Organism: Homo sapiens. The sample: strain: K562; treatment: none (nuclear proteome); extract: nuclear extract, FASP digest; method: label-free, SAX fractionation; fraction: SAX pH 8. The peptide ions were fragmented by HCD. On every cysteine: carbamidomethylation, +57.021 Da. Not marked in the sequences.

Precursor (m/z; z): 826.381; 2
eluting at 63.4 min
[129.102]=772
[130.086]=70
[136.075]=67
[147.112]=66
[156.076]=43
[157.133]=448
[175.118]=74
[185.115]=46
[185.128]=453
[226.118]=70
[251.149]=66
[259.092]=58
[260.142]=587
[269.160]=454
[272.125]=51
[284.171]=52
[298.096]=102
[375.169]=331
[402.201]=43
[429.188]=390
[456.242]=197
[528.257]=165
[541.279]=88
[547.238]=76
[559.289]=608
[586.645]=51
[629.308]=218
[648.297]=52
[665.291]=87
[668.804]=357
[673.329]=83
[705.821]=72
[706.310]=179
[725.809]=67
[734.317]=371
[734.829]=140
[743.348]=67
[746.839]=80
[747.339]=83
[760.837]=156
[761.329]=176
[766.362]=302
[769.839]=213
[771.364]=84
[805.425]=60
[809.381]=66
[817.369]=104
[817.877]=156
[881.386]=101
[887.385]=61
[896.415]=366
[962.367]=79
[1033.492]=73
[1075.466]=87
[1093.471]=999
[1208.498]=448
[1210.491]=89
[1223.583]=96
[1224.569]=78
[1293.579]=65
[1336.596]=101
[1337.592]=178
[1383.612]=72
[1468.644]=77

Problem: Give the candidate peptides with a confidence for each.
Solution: AIMKDPDDHTVCHL
ID confidence: 99%

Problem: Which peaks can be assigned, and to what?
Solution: y9 1093.47, b5 559.29, MK internal 260.14, y2 269.16, b2 185.13, a2 157.13, y10 1208.50, y3 429.19, y12(2+) 734.32, y11(2+) 668.80, MKD internal 375.17, y6 766.36, y5 629.31, y4 528.26, parent-NH3(2+) 817.88, b13(2+) 760.84, parent-H2O(2+) 817.37, CH internal 298.10, y11 1336.60, y7 881.39, b11 1223.58, b5-H2O 541.28, PDDHTV internal 665.29, y9-H2O 1075.47, b7 771.36, y9(2+) 547.24, b12 1383.61, y12-NH3(2+) 725.81, y2-H2O 251.15